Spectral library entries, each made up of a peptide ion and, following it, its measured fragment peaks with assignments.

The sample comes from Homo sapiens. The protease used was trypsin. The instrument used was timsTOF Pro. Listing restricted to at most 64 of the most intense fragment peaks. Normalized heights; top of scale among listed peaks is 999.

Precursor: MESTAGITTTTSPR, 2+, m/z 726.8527
[242.1096, 29]
[255.0980, 29]
[255.1467, 39] y2-17
[261.0927, 76] b2
[262.0921, 30]
[281.1167, 37]
[286.1332, 27]
[300.1185, 63]
[317.1415, 29]
[332.1268, 35]
[333.1346, 31]
[342.1781, 43] y3-17
[348.1230, 78] b3
[356.1451, 55]
[359.2037, 73] y3
[371.1627, 31]
[395.1413, 37]
[409.2390, 34]
[410.1681, 51]
[412.1856, 29]
[431.1644, 217] b4-18
[432.1733, 47]
[444.2107, 46]
[446.1913, 34]
[458.8287, 27]
[460.2501, 103] y4
[475.1945, 30]
[484.1921, 136]
[485.1765, 30]
[492.2132, 31] a5
[512.1995, 28]
[520.2083, 57] b5
[521.2179, 31]
[541.2608, 77]
[543.2543, 40]
[546.3179, 27]
[559.2218, 62] b6-18
[561.2991, 118] y5
[606.3160, 41]
[618.3236, 40]
[644.3582, 40]
[650.3673, 42]
[656.2996, 29]
[662.3152, 92] a7
[662.3507, 168] y6
[666.8235, 29]
[690.3124, 52] b7
[691.3201, 68]
[693.3486, 33]
[706.8991, 45]
[709.3398, 46]
[721.3025, 27]
[728.8536, 32]
[728.8748, 34]
[763.3922, 999] y7
[876.4745, 183] y8
[877.5029, 27]
[933.5010, 754] y9
[1004.5372, 403] y10
[1087.5715, 37] y11-18
[1105.5834, 194] y11
[1107.5704, 53]
[1150.6002, 36]
[1192.6146, 164] y12
Reliability: 0.99

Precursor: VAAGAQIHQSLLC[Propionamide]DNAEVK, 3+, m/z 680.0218
[341.6752, 220]
[411.1555, 175]
[425.1988, 146] y7^2
[425.2377, 151]
[425.6884, 140]
[477.6339, 144]
[481.7307, 180] y8^2
[498.2403, 153]
[531.6371, 164]
[533.2403, 194]
[534.2717, 160]
[542.8404, 293]
[557.2917, 142]
[560.3051, 200] y5
[568.8057, 191]
[578.1713, 164]
[578.3059, 184]
[581.7448, 148]
[584.8046, 160]
[597.0319, 171]
[598.2808, 151]
[614.6276, 158]
[629.2651, 178]
[630.0382, 158]
[644.7293, 167]
[645.8193, 153] y11^2
[647.8222, 171]
[657.2784, 151]
[660.8094, 180]
[675.3240, 382] y6
[682.0405, 529]
[682.3250, 173]
[706.3559, 211]
[714.3408, 313] y12^2
[723.8377, 140]
[762.3736, 182] y13-17^2
[765.7757, 142]
[777.3563, 241]
[778.8765, 142]
[779.3854, 171]
[788.4957, 162]
[789.1844, 167]
[793.3975, 254]
[799.3555, 266]
[805.8753, 173]
[809.3552, 148]
[849.3784, 259] y7
[855.3906, 153]
[861.4283, 252] y15-18^2
[862.3190, 148]
[874.3528, 148]
[897.4412, 175]
[898.6565, 250]
[898.9550, 596] y16^2
[926.9556, 193]
[934.4716, 731] y17^2
[934.9773, 999] y17^2+i
[943.9506, 266]
[962.4599, 221] y8
[969.9896, 996] y18^2
[970.0090, 157]
[973.4438, 155]
[1091.6154, 185]
[1103.2881, 166]
Reliability: 0.99